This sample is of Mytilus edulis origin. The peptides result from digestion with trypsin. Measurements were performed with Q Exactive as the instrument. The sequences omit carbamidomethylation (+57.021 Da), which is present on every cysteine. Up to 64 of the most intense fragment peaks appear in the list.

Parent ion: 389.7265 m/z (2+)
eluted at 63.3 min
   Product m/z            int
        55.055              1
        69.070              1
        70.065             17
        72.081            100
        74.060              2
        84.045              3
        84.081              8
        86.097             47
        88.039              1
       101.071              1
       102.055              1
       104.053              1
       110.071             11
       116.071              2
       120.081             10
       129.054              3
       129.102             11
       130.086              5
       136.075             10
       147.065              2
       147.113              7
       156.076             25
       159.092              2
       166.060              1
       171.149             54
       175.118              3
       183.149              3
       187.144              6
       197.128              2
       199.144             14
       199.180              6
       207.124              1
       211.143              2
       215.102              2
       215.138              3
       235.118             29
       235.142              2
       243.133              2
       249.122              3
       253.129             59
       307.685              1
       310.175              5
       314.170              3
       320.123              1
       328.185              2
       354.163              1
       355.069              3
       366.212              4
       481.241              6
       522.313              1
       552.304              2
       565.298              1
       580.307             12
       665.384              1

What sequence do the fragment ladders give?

The precursor has m/z 389.7265 and charge 2+, which gives a neutral mass of 777.438 Da.

y ions, from the C-terminus, starting at water plus a proton (19.018):
y1 156.076: +137.058 = H
y2 253.129: +97.053 = P
y3 366.212: +113.083 = L/I
y4 481.241: +115.029 = D
y5 580.307: +99.066 = V
Interval from the last y ion to the full peptide (MH+): 198.14 = perhaps V + V

Putting the steps together: {198.14}VDLPH. This is not a full sequence. Any L could be I.

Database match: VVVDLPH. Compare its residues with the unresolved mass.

Gap 198.14 -> VV (198.137)
Whole peptide: calculated 777.438 Da, measured 777.438.

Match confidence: near certain, 99%
Identified fragments: 156.08 y_1, 253.13 y_2, 366.21 y_3, 481.24 y_4, 580.31 y_5, 199.14 b_2, 235.12 y_2-H2O, 171.15 a_2, 183.15 int(LP-CO), 211.14 int(LP), 215.10 int(VD), 314.17 int(VVD), 328.19 int(VDL), 70.07 immonium P, 72.08 immonium V, 86.10 immonium L/I, 88.04 immonium D, 110.07 immonium H